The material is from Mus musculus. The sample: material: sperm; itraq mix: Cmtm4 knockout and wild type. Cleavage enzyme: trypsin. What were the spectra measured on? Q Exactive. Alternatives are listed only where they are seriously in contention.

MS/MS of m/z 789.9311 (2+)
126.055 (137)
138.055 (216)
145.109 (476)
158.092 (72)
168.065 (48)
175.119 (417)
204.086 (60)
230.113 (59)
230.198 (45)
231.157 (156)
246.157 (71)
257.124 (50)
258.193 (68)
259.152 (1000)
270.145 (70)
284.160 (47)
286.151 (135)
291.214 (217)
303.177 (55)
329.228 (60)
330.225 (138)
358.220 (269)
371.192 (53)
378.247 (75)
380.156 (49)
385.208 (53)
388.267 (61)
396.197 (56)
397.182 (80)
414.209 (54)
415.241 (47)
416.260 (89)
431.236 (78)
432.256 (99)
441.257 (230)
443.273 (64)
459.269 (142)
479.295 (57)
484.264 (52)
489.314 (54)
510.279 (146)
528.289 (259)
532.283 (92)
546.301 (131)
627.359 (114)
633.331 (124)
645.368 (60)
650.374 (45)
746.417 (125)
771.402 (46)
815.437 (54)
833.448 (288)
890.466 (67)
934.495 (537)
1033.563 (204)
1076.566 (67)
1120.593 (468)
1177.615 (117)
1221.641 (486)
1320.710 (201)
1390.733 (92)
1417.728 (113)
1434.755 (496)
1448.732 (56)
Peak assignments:
mz,ion
175.12,y(1) +R
303.18,y(2) +Q
431.24,y(3) +Q
532.28,y(4) +T
633.33,y(5) +T
934.50,y(8) +TSL
1033.56,y(9) +V
1120.59,y(10) +S
1221.64,y(11) +T
1320.71,y(12) +V
259.15,b(1) +(+144.10)-N
358.22,b(2) +V
459.27,b(3) +T
546.30,b(4) +S
645.37,b(5) +V
746.42,b(6) +T
833.45,b(7) +S
158.09,y(1)-NH3
286.15,y(2)-NH3
414.21,y(3)-NH3
441.26,b(3)-H2O
528.29,b(4)-H2O
627.36,b(5)-H2O
815.44,b(7)-H2O
231.16,a(1)
330.23,a(2)
230.11,TQ internal
257.12,QQ internal
145.11,whole tag
Best candidate: (+144.10)-NVTSVTSLTTQQR [very strong]
PTMs: an iTRAQ 4-plex tag on the N-terminus; Calculated mass: 1577.8495 Da; Share of listed intensity explained: 67%; Backbone bonds with an ion: 12 of 12; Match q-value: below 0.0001; Protein's organism: Mus musculus; Observed mass: 1577.848 Da